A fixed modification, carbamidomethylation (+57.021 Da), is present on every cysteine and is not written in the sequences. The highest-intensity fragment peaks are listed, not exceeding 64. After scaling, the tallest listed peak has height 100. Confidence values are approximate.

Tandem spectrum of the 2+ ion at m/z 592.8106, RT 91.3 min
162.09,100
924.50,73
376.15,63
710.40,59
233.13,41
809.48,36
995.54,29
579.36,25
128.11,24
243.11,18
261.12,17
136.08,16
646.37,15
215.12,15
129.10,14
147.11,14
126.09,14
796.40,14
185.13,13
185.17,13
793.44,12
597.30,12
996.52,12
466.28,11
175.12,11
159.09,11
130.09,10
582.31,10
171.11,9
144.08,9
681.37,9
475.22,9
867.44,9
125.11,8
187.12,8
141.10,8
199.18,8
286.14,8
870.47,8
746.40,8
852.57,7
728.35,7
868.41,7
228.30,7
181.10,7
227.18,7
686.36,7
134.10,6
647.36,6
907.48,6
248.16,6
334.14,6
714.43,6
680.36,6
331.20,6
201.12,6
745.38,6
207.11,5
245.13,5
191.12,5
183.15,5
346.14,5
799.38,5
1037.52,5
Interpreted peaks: y1 +K at 147.11 | y3 +YR at 466.28 | y4 +I at 579.36 | y5 +M at 710.40 | y6 +V at 809.48 | y7 +D at 924.50 | y8 +A at 995.54 | b2 +[+42.0106]-FA at 261.12 | b3 +D at 376.15 | b4 +V at 475.22 | y1-H2O at 129.10 | y1-NH3 at 130.09 | b2-H2O at 243.11 | a1 at 162.09 | a2 at 233.13 | internal MI at 245.13 | internal ADV at 286.14 | internal DVM at 346.14 | immonium Y at 136.08
Peptide call: [+42.0106]-FADVMIYRK [high]
Chemical formula: C55H85N13O14S
Error: +0.6 ppm
Matched intensity: 58%
Backbone bonds with an ion: 7 of 8

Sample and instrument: Material from Bombyx mori was analysed. Cleavage enzyme: trypsin. Peptides were fragmented with HCD and the spectra were recorded on Orbitrap Exploris 480.